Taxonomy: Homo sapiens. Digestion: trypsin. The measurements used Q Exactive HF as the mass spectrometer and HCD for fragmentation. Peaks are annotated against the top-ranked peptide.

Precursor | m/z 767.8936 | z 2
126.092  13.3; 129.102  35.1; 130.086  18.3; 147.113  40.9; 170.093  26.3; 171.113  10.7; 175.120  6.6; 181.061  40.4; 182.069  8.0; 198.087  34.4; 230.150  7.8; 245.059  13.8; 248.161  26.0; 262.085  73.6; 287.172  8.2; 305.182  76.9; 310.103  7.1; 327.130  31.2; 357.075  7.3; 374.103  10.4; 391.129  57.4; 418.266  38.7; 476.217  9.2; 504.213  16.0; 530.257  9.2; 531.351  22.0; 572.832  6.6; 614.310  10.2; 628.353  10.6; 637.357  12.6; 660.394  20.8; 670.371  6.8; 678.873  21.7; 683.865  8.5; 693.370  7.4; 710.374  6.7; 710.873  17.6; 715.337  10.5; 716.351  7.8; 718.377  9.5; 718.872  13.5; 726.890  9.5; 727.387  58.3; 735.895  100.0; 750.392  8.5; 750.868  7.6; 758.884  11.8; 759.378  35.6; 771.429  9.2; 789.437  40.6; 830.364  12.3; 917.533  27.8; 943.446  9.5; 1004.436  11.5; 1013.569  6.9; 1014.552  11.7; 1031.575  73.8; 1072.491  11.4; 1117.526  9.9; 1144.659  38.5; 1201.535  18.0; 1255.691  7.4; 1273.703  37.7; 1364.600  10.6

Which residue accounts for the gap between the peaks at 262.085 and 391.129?
Between the peaks lies a gap of 129.044, matching glutamate (E), for which the residue mass is 129.043.

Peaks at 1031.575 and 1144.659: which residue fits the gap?
The gap amounts to 113.084; the matching residue is leucine or isoleucine (L/I) at residue mass 113.084.

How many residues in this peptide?
13 residues in total.

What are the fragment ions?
{"129.10": "y1-H2O", "130.09": "y1-NH3", "147.11": "y1", "171.11": "int LG", "198.09": "b2-CH4SO", "230.15": "y2-H2O", "245.06": "b2-NH3", "248.16": "y2", "262.09": "b2", "287.17": "y3-H2O", "305.18": "y3", "327.13": "b3-CH4SO", "374.10": "b3-NH3", "391.13": "b3", "418.27": "y4", "476.22": "a4", "504.21": "b4", "531.35": "y5", "572.83": "y10 2+", "628.35": "y11-H2O 2+", "637.36": "y11 2+", "660.39": "y6", "678.87": "y12-CH4SO 2+", "710.87": "y12 2+", "735.90": "parent-CH4SO 2+", "758.88": "parent-H2O 2+", "759.38": "parent-NH3 2+", "771.43": "y7-H2O", "789.44": "y7", "917.53": "y8", "1004.44": "b8", "1013.57": "y9-H2O", "1014.55": "y9-NH3", "1031.58": "y9", "1117.53": "b9", "1144.66": "y10", "1255.69": "y11-H2O", "1273.70": "y11"}

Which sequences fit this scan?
{"NM(+15.99)EINKEELLGTK": 0.99}